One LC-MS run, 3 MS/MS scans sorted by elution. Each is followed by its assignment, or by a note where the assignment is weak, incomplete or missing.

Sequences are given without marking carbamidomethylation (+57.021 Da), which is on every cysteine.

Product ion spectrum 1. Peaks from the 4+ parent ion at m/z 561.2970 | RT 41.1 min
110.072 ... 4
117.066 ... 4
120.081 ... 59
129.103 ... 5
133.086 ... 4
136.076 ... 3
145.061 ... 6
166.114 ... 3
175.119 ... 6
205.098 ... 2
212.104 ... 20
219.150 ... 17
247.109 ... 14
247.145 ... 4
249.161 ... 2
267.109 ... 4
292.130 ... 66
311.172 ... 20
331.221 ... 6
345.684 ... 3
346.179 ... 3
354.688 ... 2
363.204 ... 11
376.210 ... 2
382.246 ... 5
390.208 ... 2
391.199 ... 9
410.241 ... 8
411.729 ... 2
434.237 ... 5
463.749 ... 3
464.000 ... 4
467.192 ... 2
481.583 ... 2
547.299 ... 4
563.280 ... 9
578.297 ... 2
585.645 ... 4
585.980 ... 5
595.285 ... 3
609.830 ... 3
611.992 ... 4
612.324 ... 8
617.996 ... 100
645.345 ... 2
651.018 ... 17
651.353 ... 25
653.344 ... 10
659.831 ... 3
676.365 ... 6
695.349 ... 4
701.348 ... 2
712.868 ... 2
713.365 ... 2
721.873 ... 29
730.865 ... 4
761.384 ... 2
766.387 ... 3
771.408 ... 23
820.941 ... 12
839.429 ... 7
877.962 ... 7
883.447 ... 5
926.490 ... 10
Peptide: SGFVPNVVHSSEEVVKSERR
ID confidence: 0.99
Close rivals: nothing close
Modified residues: none
Marked peaks:
175.119	y1
331.221	y2
166.114	y2²⁺
547.299	y4
609.830	y10²⁺
653.344	y11²⁺
721.873	y12²⁺
481.583	y12³⁺
771.408	y13²⁺
820.941	y14²⁺
877.962	y15²⁺
585.645	y15³⁺
926.490	y16²⁺
617.996	y16³⁺
651.018	y17³⁺
145.061	b2
292.130	b3
391.199	b4
712.868	y12-H2O²⁺
713.365	y12-NH3²⁺
839.429	b16-H2O²⁺
883.447	b17-NH3²⁺
117.066	a2
363.204	a4
205.098	GF internal
212.104	PN internal
219.150	FV-CO internal
247.145	FV internal
311.172	VPN internal
410.241	VPNV internal
110.072	imm(H)
120.081	imm(F)
585.980	y15³⁺ M+1
651.353	y17³⁺ M+1

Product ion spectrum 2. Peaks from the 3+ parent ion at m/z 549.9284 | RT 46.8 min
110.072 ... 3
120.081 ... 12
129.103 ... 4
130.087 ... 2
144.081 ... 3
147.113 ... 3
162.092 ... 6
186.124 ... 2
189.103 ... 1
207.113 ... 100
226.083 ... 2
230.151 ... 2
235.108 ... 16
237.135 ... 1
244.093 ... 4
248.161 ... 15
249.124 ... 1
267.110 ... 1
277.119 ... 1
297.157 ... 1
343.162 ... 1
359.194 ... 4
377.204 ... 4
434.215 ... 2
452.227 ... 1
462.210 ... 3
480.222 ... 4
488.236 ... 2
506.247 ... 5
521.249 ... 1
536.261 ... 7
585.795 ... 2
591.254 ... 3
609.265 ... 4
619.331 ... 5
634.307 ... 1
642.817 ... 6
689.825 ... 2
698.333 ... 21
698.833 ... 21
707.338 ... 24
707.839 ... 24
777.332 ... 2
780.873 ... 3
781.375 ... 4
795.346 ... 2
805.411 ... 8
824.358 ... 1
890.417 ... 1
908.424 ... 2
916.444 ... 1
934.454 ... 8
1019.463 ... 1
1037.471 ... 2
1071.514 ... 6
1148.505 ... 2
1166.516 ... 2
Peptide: SFQ(deam)NVHEWLEETK
ID confidence: 0.95
Close rivals: nothing close
Modified residues: deamidation on Q3
Marked peaks:
147.113	y1
248.161	y2
377.204	y3
189.103	y3²⁺
506.247	y4
619.331	y5
805.411	y6
934.454	y7
1071.514	y8
536.261	y8²⁺
585.795	y9²⁺
642.817	y10²⁺
707.338	y11²⁺
780.873	y12²⁺
235.108	b2
129.103	y1-H2O
130.087	y1-NH3
230.151	y2-H2O
359.194	y3-H2O
488.236	y4-H2O
916.444	y7-H2O
634.307	y10-NH3²⁺
698.333	y11-H2O²⁺
207.113	a2
237.135	VH internal
244.093	Q(deam)N internal
249.124	FQ(deam)-CO internal
267.110	HE internal
277.119	FQ(deam) internal
343.162	Q(deam)NV internal
480.222	Q(deam)NVH internal
110.072	imm(H)
120.081	imm(F)
698.833	y11-H2O²⁺ M+1
707.839	y11²⁺ M+1
781.375	y12²⁺ M+1

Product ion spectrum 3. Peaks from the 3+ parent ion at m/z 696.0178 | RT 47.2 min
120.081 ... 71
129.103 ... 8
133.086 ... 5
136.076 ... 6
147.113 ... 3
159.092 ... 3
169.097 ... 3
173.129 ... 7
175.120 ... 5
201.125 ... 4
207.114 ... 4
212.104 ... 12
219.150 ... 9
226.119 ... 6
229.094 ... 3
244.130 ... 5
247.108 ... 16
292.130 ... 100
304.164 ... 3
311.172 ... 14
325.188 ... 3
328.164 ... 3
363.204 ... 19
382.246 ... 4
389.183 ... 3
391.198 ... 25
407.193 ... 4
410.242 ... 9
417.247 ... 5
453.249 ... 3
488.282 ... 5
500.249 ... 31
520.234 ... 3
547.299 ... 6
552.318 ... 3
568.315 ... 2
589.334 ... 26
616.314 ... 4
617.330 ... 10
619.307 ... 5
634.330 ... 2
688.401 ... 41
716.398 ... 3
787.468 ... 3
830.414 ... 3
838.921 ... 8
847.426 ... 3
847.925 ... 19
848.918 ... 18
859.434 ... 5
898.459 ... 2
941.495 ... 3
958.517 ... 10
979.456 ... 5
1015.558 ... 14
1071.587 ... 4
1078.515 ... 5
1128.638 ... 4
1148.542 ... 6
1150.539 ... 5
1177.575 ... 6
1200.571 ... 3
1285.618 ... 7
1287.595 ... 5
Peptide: SGFVPNVVHSSEEVVKSER
ID confidence: 0.35
Close rivals: nothing close
Marked peaks:
175.120	y1
304.164	y2
292.130	b3
391.198	b4
363.204	a4
311.172	VPN internal
410.242	VPNV internal
547.299	PNVVH internal
634.330	PNVVHS internal
120.081	imm(F)

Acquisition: Organism: Homo sapiens. The proteins underwent trypsin digestion. The data were collected using HCD fragmentation.